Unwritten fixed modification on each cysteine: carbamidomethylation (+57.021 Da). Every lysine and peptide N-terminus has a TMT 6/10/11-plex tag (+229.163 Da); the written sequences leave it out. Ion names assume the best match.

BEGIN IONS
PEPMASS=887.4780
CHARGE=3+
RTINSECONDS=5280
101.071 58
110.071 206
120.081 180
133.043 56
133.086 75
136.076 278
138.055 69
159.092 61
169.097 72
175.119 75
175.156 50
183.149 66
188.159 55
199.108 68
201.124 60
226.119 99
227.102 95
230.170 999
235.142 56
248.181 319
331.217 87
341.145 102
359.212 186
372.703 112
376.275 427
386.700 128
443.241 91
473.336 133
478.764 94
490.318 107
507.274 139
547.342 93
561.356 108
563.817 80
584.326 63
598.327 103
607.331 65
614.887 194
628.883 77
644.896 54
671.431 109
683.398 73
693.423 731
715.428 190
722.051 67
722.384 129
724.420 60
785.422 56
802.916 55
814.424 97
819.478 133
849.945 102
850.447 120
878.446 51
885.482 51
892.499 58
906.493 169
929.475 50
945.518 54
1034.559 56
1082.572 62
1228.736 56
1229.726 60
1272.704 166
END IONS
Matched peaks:
mz,ion
376.275,y1 +K
490.318,y2 +N
547.342,y3 +G
715.428,y5 +PA
386.700,b6 2+
885.482,b7 +L
443.241,b7 2+
478.764,b8 2+ +A
507.274,b9 2+ +G
563.817,b10 2+ +L
607.331,b11 2+ +S
802.916,b14 2+ +YLD
598.327,b11-H2O 2+
850.447,b15-H2O 2+
226.119,int PAG
110.071,H immonium
120.081,F immonium
136.076,Y immonium
230.170,intact tag
Top hit: GGHSGFLAGLSYLDLNNPAGNK
Conf.: 99%
PTMs: only the fixed ones; Elemental formula: C113[13C]8H188N30[15N]2O35; Matched intensity: 43%; Cleavages seen: 11 of 21; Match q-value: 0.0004; Species: Bos taurus; Order not fixed by the main ion series: G1-F6, Y12-D14, L15-N17, P18-A19

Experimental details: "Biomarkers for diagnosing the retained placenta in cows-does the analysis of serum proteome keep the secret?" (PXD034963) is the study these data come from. Biological source: Bos taurus. Protease: trypsin. The mass spectrometer used for acquisition was Q Exactive.